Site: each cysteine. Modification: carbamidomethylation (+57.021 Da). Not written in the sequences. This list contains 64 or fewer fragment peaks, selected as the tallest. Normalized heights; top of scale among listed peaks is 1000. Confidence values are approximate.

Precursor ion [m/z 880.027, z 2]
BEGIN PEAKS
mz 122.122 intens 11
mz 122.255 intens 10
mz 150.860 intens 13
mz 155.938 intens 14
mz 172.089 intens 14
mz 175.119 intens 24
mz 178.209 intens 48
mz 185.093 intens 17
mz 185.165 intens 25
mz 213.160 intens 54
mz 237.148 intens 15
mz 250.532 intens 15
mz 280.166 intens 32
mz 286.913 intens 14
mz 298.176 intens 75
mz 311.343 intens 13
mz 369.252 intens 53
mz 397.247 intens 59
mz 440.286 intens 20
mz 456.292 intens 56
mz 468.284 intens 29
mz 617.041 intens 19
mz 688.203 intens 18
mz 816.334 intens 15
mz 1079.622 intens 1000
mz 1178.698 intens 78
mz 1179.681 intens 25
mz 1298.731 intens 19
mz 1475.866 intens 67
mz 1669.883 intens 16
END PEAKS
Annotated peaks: y1 175.119 | y4 456.292 | y11 1079.622 | y12 1178.698 | y15 1475.866 | b2 213.160 | b5 468.284 | a2 185.165 | a5 440.286 | int PS 185.093 | int PSL-18 280.166 | int PSL 298.176 | int PSLV 397.247
Top hit: IVAPSLVPGEAVAVPALR - fairly high, 90%
Monoisotopic mass: 1758.0404 Da; Backbone bonds with an ion: 7 of 17; Source protein: Myotubularin-related protein 5 isoform X1 (LOC113500310, A0A7E5W9H4); Location: 878-895; Organism: Trichoplusia ni; Neutral mass: 1758.039 Da; Order taken from the database: I1-V2, P4-S5, P8-V14, P15-L17

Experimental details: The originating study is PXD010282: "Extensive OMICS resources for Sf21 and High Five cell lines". Species in the dataset: Spodoptera frugiperda and Trichoplusia ni. Sample conditions: strain: High Five; material: cells; extract: tryptic peptides, high pH reversed-phase prefractionated; method: MaxQuant Andromeda peak list, HCD FTMS. Enzyme used for proteolysis: trypsin. Peaks come from MaxQuant's processed lists, in which most multiply charged fragments are given as 1+.